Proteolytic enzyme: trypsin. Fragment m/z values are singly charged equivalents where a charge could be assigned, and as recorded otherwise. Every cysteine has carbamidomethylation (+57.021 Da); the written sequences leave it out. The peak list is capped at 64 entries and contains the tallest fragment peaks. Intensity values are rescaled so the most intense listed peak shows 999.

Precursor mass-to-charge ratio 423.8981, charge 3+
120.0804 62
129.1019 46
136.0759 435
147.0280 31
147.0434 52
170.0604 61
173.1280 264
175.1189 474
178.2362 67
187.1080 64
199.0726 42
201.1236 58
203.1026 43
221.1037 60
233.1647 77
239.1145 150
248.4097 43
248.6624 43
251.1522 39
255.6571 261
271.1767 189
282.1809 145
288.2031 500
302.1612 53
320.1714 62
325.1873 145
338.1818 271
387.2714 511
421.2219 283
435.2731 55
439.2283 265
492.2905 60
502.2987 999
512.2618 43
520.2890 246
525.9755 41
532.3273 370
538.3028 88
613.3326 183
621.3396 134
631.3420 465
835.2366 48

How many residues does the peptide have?
Peptide length = 11 residues.

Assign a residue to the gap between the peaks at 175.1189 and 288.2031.
Measured gap 113.0842 versus residue mass 113.0841: a match to leucine or isoleucine (L/I).

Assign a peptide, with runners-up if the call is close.
SIHTVTEDVLR, firm, 99%

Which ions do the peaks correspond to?
y1 = 175.12 | y2 = 288.20 | y3 = 387.27 | y4 = 502.30 | y5 = 631.34 | b2 = 201.12 | b3 = 338.18 | b4 = 439.23 | b5 = 538.30 | y2-NH3 = 271.18 | y5-H2O = 613.33 | b4-H2O = 421.22 | b5-H2O = 520.29 | b6-H2O = 621.34 | a2 = 173.13 | internal HT-H2O = 221.10 | internal HT = 239.11 | internal IH = 251.15

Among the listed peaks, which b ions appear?
b2, b3, b4 and b5.

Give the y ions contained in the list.
y1, y2, y3, y4 and y5.

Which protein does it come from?
Zinc finger protein 773-like isoform X2 (LOC113494983, A0A7E5VM03, Trichoplusia ni), residues 503 to 513.

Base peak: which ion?
That peak, m/z 502.2987, is y4: the last 4 residues (DVLR), charge 1+.